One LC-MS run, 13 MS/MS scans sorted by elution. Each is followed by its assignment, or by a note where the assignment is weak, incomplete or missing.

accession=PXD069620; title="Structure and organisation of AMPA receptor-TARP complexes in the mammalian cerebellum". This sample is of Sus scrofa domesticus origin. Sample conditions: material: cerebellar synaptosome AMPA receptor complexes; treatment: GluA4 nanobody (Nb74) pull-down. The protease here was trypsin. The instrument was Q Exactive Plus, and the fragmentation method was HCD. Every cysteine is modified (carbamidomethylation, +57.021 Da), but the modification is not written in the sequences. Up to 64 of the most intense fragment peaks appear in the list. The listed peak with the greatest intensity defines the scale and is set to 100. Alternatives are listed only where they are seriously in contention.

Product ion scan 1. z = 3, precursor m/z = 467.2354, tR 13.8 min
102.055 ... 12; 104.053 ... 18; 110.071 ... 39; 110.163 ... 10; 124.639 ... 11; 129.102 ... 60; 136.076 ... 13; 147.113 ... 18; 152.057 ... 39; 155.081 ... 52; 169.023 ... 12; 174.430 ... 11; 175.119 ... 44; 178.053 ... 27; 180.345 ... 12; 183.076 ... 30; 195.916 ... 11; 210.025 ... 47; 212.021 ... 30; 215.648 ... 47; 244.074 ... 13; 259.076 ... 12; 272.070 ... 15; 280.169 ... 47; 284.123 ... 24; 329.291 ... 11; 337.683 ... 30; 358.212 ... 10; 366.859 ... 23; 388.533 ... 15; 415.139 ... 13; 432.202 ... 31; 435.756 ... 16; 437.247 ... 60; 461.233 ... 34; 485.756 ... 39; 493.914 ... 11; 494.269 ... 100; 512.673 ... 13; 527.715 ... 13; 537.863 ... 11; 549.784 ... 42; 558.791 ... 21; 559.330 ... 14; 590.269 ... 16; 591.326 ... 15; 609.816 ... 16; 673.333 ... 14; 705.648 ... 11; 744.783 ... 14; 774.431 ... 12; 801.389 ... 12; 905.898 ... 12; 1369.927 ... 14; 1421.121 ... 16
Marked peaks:
  102.055 Imm-E
  155.081 a2
  175.119 y1
  183.076 b2
  215.648 y3^2
  280.169 y4^2
  284.123 b3
  337.683 y5^2
  437.247 y7^2
  461.233 precursor-H2O^3
  485.756 y8-NH3^2
  494.269 y8^2
  549.784 y9-H2O^2
  558.791 y9^2
  559.330 y4
Proposed peptide: [Gln->pyro-Glu]-QATENAKDEVRR
Probability: 0.99

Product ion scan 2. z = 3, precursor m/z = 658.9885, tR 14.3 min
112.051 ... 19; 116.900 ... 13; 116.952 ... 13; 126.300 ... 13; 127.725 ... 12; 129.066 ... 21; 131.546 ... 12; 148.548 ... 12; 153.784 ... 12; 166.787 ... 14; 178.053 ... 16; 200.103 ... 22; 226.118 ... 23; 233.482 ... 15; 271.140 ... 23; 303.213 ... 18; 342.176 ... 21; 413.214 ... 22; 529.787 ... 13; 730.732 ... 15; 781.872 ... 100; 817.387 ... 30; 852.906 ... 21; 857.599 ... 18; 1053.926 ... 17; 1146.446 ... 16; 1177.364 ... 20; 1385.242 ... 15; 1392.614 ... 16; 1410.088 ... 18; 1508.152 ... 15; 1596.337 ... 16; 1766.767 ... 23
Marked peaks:
  129.066 b2
  200.103 b3
  226.118 internal PGA
  271.140 b4
  303.213 y2
  342.176 b5
  413.214 b6
  781.872 y18^2
  817.387 y19^2
  852.906 y20^2
Proposed peptide: GAAAAAPSGPGAHGGGGGGAQDKR
Probability: 0.90

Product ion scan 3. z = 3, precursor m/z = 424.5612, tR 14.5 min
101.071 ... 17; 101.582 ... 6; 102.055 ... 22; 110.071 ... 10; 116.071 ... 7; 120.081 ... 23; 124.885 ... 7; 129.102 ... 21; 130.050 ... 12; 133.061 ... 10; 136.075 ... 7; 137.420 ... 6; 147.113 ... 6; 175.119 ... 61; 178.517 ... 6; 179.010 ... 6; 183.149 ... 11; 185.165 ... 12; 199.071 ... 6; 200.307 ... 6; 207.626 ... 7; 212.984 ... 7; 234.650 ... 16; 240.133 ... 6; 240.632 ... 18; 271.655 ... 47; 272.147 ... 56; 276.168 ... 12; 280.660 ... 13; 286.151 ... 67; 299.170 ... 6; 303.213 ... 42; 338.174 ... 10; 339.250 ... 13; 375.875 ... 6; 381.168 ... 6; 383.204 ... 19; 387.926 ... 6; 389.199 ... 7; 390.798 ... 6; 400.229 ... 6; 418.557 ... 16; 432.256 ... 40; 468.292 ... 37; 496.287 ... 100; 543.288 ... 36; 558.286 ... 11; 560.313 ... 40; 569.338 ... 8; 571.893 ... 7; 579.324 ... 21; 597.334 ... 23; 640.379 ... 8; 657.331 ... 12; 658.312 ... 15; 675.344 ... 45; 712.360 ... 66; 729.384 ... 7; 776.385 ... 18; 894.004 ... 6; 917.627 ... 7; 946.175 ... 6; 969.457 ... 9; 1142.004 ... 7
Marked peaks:
  101.071 Imm-Q
  102.055 a1
  130.050 b1
  175.119 y1
  207.626 y3-H2O^2
  240.133 b4-NH3^2
  271.655 y4-H2O^2
  272.147 y4-NH3^2
  280.660 y4^2
  286.151 b2
  299.170 b5^2
  303.213 y2
  338.174 y5^2
  383.204 b3
  418.557 precursor-H2O^3
  432.256 y3
  468.292 a4
  496.287 b4
  543.288 y4-NH3
  560.313 y4
  569.338 a5
  579.324 b5-H2O
  597.334 b5
  657.331 y5-H2O
  658.312 y5-NH3
  675.344 y5
  712.360 b6
  776.385 y6
  969.457 b8
Proposed peptide: [Acetyl]-SRPLTDQEKR
Probability: 0.99

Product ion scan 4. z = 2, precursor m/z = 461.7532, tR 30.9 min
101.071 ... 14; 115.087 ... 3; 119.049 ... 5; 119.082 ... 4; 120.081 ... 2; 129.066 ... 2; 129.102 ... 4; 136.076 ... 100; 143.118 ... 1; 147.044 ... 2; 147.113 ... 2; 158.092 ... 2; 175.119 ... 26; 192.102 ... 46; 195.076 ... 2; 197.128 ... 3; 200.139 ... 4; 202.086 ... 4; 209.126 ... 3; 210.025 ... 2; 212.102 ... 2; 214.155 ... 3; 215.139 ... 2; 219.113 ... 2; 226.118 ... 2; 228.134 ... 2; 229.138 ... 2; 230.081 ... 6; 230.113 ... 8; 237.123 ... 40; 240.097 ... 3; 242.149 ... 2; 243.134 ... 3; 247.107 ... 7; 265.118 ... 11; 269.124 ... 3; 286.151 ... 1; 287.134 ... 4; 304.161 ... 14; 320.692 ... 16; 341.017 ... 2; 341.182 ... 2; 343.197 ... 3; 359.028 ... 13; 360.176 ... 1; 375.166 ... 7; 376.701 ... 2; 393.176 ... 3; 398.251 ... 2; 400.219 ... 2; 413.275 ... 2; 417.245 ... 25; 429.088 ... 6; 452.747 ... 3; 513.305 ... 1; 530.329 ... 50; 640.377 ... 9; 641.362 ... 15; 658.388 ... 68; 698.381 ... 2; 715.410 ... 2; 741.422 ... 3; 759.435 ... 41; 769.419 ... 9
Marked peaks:
  101.071 Imm-Q
  136.076 Imm-Y
  158.092 y1-NH3
  175.119 y1
  212.102 internal TQ-H2O
  215.139 internal EI-CO
  230.113 internal TQ
  237.123 a2
  243.134 internal EI
  247.107 b2-H2O
  265.118 b2
  320.692 y5-H2O^2
  375.166 b3-H2O
  393.176 b3
  452.747 precursor-H2O^2
  513.305 y4-NH3
  530.329 y4
  640.377 y5-H2O
  641.362 y5-NH3
  658.388 y5
  741.422 y6-H2O
  759.435 y6
Proposed peptide: YTQEILR
Probability: 0.50
Alternatives: YTQIELR (0.15); another sequence or form (0.35)

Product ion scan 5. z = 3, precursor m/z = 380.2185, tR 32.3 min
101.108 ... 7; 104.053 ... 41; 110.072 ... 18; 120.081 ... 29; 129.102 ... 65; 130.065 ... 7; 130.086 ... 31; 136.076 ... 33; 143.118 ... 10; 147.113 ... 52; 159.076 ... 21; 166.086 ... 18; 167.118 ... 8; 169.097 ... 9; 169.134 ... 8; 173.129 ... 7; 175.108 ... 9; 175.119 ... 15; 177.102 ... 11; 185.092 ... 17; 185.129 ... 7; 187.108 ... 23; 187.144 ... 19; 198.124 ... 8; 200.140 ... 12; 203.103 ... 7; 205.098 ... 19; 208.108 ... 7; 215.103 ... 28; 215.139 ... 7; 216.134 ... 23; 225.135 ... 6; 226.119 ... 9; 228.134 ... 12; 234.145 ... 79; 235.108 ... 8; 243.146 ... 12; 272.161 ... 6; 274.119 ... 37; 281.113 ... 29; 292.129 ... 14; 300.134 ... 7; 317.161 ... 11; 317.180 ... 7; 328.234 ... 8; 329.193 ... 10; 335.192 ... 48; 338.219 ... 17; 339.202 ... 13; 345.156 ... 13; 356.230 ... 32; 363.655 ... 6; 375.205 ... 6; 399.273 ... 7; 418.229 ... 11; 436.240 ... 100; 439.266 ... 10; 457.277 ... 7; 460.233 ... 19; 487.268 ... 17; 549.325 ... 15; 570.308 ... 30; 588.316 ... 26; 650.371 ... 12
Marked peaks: none made
Proposed peptide: unidentified

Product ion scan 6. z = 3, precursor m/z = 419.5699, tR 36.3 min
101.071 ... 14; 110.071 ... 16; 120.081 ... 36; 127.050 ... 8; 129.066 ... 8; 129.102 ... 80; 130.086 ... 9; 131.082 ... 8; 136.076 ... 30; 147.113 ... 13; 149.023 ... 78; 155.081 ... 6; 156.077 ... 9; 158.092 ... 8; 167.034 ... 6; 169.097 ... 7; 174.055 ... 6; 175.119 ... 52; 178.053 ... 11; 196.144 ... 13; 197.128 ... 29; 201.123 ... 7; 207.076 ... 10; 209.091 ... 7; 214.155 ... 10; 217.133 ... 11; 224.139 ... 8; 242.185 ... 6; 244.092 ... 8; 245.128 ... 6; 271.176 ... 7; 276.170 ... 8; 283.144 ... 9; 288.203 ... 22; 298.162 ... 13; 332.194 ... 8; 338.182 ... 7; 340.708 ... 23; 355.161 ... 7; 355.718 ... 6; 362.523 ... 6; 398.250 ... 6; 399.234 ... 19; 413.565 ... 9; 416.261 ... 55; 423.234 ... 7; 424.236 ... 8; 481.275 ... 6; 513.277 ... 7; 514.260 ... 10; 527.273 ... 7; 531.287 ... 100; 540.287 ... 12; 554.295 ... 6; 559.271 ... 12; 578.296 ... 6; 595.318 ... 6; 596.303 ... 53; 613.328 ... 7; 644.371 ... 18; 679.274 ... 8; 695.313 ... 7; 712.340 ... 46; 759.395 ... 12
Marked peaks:
  101.071 a1
  158.092 y1-NH3
  175.119 y1
  214.155 a2
  224.139 b2-H2O
  242.185 internal IK
  244.092 internal QD
  271.176 y2-NH3
  288.203 y2
  298.162 b5-H2O^2
  398.250 y3-H2O
  399.234 y3-NH3
  413.565 precursor-H2O^3
  416.261 y3
  481.275 b4-NH3
  513.277 y4-H2O
  514.260 y4-NH3
  531.287 y4
  595.318 b5-H2O
  596.303 b5-NH3
  613.328 b5
  644.371 y5
  759.395 y6
Proposed peptide: QIKQDLDQLR
Probability: 0.99

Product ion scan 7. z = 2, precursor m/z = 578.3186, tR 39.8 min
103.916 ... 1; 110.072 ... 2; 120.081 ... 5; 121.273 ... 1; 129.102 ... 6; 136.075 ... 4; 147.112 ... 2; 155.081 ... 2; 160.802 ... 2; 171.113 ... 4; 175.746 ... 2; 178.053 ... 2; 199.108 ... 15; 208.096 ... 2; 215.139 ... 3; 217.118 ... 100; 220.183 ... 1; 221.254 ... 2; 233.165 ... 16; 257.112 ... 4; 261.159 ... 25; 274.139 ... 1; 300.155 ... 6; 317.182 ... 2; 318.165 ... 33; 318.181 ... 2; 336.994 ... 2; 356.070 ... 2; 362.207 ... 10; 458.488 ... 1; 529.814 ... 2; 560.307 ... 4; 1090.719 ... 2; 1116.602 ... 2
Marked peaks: none made
Proposed peptide: no confident match

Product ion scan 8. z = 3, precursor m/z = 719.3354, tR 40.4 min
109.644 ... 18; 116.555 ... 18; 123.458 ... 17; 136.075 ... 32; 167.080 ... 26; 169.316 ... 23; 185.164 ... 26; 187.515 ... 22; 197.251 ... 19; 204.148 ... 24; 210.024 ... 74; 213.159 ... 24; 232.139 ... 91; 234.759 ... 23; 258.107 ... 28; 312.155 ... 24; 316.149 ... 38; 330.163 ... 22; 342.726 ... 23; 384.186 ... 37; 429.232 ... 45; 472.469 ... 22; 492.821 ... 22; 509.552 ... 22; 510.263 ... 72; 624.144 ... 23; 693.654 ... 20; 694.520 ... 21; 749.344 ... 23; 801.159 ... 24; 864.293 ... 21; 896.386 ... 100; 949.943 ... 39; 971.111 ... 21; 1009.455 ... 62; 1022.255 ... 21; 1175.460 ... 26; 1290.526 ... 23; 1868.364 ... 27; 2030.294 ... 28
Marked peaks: none made
Proposed peptide: none found

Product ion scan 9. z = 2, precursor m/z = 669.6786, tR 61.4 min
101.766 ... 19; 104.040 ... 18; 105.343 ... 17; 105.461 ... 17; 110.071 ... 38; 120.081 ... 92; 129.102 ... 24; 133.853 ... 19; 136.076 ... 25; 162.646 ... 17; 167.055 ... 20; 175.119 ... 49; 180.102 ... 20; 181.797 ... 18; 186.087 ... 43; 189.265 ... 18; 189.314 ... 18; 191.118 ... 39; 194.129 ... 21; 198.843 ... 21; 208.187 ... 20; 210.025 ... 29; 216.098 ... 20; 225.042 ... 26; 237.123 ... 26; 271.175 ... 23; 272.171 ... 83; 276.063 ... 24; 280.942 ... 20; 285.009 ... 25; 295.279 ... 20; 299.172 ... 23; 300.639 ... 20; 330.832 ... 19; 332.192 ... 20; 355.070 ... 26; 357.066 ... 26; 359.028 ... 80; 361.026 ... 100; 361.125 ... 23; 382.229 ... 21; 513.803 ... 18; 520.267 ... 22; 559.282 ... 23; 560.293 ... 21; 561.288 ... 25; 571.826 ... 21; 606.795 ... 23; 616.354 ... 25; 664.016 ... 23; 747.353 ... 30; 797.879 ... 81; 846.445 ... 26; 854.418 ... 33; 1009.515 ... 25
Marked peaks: none made
Proposed peptide: not identified

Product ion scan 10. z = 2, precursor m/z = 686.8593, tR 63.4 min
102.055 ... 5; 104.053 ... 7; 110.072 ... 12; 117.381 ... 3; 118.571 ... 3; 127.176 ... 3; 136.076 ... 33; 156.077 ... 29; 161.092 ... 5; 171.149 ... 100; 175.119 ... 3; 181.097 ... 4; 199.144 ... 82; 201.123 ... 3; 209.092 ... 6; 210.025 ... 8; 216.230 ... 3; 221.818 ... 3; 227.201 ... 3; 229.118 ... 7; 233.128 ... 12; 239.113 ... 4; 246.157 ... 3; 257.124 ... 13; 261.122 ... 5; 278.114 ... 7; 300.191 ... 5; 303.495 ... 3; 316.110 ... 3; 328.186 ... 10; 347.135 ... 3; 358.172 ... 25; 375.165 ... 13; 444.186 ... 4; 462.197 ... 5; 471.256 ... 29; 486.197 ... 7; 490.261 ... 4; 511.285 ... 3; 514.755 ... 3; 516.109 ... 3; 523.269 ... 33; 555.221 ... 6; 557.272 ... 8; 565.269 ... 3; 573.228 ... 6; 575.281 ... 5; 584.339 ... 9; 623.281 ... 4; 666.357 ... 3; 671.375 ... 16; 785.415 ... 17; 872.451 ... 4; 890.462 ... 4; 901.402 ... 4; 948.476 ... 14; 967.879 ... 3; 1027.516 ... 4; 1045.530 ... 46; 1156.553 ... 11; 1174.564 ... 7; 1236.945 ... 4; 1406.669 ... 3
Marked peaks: none made
Proposed peptide: no peptide assigned

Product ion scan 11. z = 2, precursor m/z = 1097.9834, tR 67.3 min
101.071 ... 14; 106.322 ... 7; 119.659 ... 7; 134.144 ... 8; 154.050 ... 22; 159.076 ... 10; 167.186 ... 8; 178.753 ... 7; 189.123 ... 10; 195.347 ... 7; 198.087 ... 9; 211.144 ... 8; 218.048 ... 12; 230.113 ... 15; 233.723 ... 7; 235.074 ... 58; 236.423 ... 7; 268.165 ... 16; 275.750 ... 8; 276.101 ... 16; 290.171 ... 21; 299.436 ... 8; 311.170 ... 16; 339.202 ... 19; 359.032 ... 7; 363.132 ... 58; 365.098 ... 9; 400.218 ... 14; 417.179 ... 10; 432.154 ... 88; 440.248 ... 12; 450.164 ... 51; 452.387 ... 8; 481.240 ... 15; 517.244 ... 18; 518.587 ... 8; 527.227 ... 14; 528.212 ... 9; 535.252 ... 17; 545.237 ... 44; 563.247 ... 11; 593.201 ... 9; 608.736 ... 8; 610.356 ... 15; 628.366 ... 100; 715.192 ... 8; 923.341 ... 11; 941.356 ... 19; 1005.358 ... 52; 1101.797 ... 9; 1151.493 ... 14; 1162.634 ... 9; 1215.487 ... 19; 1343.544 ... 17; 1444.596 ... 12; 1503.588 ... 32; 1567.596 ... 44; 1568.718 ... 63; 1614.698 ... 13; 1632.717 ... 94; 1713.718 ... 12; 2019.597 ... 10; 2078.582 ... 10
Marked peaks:
  101.071 Imm-Q
  159.076 internal TG
  189.123 y2
  211.144 internal IP
  230.113 internal GAT
  235.074 b2
  268.165 internal PLG
  276.101 internal M[Oxidation]Q
  290.171 y3
  339.202 internal PLGA
  363.132 b3
  400.218 y5-H2O
  432.154 b4-H2O
  440.248 internal PLGAT
  450.164 b4
  535.252 a5
  545.237 b5-H2O
  563.247 b5
  610.356 y7-H2O
  628.366 y7
  1567.596 b14
  1568.718 y16-CH4SO
  1614.698 y16-H2O
  1632.717 y16
Proposed peptide: SM[Oxidation]QSIPCM[Oxidation]SHSTGMPLGATGL
Probability: 0.70
Alternatives: SM[Oxidation]QSIPCMSHSTGM[Oxidation]PLGATGL (0.15)

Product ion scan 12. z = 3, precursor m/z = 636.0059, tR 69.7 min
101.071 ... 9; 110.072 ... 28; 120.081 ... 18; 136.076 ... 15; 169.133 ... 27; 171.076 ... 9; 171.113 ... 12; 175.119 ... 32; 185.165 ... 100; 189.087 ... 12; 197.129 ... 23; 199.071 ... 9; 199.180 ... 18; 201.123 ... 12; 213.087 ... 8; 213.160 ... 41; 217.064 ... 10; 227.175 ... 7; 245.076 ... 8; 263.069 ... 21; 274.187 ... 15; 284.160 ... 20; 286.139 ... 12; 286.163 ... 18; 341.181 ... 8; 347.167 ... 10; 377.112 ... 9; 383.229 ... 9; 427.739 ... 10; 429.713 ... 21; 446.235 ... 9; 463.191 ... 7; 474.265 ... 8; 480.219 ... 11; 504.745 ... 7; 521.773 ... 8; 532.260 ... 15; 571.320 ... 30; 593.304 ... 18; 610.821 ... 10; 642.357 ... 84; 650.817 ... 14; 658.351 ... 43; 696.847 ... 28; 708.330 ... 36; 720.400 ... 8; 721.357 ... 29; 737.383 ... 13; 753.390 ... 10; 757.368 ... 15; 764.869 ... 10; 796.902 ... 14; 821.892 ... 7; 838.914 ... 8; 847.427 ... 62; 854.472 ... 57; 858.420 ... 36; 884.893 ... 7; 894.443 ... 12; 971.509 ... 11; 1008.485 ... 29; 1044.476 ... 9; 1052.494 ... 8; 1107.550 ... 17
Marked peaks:
  110.072 Imm-H
  169.133 internal PV-CO
  171.076 internal TS-H2O
  175.119 y1
  185.165 a2
  189.087 internal TS
  197.129 internal PV
  201.123 internal VT
  213.087 internal DP
  213.160 b2
  286.139 internal IGD
  347.167 y3
  383.229 b4-H2O
  446.235 y4
  504.745 y9^2
  610.821 y11^2
  642.357 y6
  696.847 y13^2
  753.390 y14^2
  796.902 y15^2
  838.914 y16-NH3^2
  847.427 y16^2
  894.443 y8
  1008.485 y9
  1107.550 y10
Proposed peptide: LVTSIGDIVNHDPVVGDR
Probability: 0.99
Probable co-eluting peptide: IGTSPVKEDKEAFAIVPVSPAEVR, charge 4, m/z 635.60; its peaks: b2 171.113, y2 274.187, y4 474.265, y5 571.320, y6 658.351, y8 854.472

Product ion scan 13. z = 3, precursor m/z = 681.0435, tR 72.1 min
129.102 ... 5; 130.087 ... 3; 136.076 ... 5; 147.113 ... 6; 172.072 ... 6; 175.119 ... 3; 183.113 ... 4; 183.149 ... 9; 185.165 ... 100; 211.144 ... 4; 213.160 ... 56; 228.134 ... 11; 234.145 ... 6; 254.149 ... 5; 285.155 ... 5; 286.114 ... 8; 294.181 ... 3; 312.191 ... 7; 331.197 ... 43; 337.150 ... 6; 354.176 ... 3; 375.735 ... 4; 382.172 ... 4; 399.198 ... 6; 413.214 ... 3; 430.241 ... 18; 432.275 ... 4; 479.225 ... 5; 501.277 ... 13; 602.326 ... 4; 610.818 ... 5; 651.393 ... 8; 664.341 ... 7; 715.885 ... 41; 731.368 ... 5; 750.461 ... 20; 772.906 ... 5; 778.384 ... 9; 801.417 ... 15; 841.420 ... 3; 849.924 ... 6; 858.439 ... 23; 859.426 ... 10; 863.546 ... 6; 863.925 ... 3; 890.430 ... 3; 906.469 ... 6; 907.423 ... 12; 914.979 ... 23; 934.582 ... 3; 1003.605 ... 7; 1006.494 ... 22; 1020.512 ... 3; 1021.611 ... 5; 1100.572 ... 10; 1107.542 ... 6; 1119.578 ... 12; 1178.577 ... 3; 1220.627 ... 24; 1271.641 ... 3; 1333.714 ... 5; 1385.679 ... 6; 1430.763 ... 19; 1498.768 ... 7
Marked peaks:
  136.076 Imm-Y
  175.119 y1
  375.735 y6^2
  432.275 y7^2
  750.461 y6
  863.546 y7
  934.582 y8
  1003.605 y9-H2O
  1020.512 b10
  1021.611 y9
  1107.542 b11
  1178.577 b12
Proposed peptide: VNGMASLISFSALSLLVYR
Probability: 0.30
Alternatives: another sequence or form (0.70)